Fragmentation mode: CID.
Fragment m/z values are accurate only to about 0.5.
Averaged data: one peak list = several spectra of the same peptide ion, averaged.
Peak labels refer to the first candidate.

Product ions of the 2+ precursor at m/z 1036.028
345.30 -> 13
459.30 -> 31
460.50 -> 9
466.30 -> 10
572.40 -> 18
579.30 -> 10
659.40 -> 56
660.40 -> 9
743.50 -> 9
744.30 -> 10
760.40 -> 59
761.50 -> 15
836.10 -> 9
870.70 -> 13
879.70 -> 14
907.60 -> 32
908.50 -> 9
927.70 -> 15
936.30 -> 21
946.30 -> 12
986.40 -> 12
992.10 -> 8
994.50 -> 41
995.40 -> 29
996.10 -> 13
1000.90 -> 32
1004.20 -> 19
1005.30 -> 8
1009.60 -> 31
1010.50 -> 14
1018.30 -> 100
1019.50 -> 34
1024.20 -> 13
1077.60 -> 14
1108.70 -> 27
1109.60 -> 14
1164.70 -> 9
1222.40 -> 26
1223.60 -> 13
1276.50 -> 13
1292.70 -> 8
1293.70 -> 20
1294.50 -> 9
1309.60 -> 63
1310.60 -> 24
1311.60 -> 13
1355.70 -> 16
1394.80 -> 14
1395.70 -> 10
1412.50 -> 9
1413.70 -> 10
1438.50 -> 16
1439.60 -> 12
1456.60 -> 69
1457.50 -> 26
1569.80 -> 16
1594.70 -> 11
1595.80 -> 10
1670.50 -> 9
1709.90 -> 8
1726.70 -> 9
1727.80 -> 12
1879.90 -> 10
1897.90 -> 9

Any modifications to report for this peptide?
Yes (oxidation on M7).

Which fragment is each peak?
{"345.30": "y3+ +GLR", "459.30": "y4+ +N", "572.40": "y5+ +L", "659.40": "y6+ +S", "760.40": "y7+ +T", "907.60": "y8+ +F", "994.50": "y9+ +S", "1108.70": "y10+ +N", "1309.60": "y12+ +SN", "1456.60": "y13+ +M[Oxidation]", "1569.80": "y14+ +I", "836.10": "y15++ +T", "879.70": "y16++ +S", "1077.60": "b10+", "1164.70": "b11+ +S", "1726.70": "b16+", "743.50": "y7-NH3+", "1292.70": "y12-NH3+", "1293.70": "b12-H2O+", "1594.70": "b15-H2O+", "1709.90": "b16-NH3+", "1879.90": "b18-NH3+", "660.40": "y6+ isotope", "761.50": "y7+ isotope", "908.50": "y8+ isotope", "995.40": "y9+ isotope", "1109.60": "y10+ isotope", "1294.50": "b12-H2O+ isotope", "1310.60": "y12+ isotope", "1457.50": "y13+ isotope", "1727.80": "b16+ isotope"}

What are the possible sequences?
LSLSTIM[Oxidation]SNNSFTSLNGLR - secure, 99%

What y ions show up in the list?
y3, y4, y5, y6, y7, y8, y9, y10, y12, y13, y14, y15 and y16.

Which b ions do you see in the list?
b10, b11 and b16.

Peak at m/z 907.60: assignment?
At m/z 907.60 the ion is y8+, which denotes the last 8 residues (FTSLNGLR), charge 1+.

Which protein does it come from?
General negative regulator of transcription subunit 1 (not1, P87112), residues 1317 to 1335.